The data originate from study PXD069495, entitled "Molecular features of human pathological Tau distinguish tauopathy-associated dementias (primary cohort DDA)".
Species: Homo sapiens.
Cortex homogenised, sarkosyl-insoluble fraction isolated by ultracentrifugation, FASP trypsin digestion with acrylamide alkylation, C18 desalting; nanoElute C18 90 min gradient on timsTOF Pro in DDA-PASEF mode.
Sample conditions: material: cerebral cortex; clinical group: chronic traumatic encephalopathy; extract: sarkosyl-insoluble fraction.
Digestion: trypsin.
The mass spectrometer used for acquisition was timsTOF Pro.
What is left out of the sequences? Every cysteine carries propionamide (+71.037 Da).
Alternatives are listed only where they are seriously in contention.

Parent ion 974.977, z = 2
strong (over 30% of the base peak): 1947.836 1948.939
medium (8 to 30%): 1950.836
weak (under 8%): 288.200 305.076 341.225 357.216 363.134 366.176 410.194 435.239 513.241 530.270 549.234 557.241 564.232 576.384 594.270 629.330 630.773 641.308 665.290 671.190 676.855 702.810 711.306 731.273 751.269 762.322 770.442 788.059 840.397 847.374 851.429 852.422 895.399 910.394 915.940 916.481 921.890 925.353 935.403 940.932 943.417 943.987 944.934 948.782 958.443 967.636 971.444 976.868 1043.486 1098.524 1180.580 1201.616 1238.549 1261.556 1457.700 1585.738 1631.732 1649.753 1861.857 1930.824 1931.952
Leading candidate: DHLFQQETVVTSEPYR (prob. 90%)
Calculated mass: 1947.9327 Da; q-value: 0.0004; Source protein: Sprouty-related, EVH1 domain-containing protein 1 (SPRED1, Q7Z699); Position in protein: 154-169; Neutral mass: 1947.939 Da
Identified fragments:
  435.24 y3
  851.43 y7
  1180.58 y10
  366.18 b3
  513.24 b4
  641.31 b5
  1098.52 b9
  1948.94 p